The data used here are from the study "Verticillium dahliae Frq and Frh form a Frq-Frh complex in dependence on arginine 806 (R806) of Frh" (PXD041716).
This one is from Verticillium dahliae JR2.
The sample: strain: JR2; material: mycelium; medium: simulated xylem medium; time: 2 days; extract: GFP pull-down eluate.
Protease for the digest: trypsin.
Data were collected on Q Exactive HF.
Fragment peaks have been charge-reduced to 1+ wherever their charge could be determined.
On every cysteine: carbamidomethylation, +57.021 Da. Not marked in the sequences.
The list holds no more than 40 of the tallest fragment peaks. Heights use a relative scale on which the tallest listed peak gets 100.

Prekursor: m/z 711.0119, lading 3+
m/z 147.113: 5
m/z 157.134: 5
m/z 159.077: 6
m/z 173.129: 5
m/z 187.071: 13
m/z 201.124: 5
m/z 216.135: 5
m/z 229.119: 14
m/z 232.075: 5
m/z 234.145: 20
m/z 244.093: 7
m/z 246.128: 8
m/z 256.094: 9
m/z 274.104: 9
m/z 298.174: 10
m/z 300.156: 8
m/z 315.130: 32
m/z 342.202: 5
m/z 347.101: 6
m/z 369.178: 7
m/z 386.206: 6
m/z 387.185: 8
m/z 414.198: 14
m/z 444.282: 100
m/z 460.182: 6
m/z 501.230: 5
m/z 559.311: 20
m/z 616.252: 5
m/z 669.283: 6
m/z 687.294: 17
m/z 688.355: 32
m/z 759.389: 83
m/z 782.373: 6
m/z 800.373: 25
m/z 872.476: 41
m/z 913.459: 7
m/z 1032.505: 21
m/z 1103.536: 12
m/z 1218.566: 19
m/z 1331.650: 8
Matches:
#1 ADQVSDAILDACLAEDPLSK (almost certain, 99%)
Modified residues: only the fixed ones
Chemical formula: C89H147N23O35S
Theoretical neutral mass: 2130.0151 Da
Error: -0.6 ppm
Explained intensity: 96%
Bond coverage: 17 of 19
Measured neutral mass: 2130.014 Da
Peptide ends: one end was not made by the enzyme
What each peak is:
147.113 y1
159.077 a2
173.129 internal LS-CO
187.071 b2
201.124 internal LS
216.135 y2-H2O
229.119 internal LD
232.075 internal AC
234.145 y2
244.093 internal DQ
256.094 internal SDA-H2O
274.104 internal SDA
298.174 internal PLS
300.156 internal DAI
315.130 b3
342.202 internal ILD
347.101 internal DAC
386.206 a4
387.185 internal SDAI
414.198 b4
444.282 y4
501.230 b5
559.311 y5
616.252 b6
669.283 b7-H2O
687.294 b7
688.355 y6
759.389 y7
782.373 b8-H2O
800.373 b8
872.476 y8
913.459 b9
1032.505 y9
1103.536 y10
1218.566 y11
1331.650 y12